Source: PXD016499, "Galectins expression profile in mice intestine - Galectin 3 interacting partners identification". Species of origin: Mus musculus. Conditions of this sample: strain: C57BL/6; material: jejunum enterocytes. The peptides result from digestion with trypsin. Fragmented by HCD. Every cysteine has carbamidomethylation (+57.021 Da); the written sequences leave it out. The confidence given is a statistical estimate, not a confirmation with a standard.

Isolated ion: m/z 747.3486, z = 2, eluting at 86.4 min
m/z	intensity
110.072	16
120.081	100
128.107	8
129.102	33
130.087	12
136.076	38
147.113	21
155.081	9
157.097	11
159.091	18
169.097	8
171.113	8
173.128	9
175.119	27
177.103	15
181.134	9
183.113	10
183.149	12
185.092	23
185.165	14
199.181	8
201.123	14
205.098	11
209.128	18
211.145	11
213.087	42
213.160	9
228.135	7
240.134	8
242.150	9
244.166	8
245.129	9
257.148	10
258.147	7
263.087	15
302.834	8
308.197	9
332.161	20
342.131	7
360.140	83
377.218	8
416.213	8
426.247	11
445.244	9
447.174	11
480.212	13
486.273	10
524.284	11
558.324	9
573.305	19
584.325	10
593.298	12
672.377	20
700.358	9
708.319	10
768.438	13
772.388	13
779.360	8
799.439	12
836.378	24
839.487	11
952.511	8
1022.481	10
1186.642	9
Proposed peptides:
* SPFLQVFNNSPDE (99%)
Formula: C67H96N16O23
Mass error: -0.5 ppm
Matched intensity: 33%
Assigned peaks: 120.081 imm. F | 157.097 a2 | 185.092 b2 | 263.087 y2 | 332.161 b3 | 342.131 y3-H2O | 360.140 y3 | 445.244 b4 | 447.174 y4 | 486.273 PFLQ internal | 573.305 b5 | 672.377 b6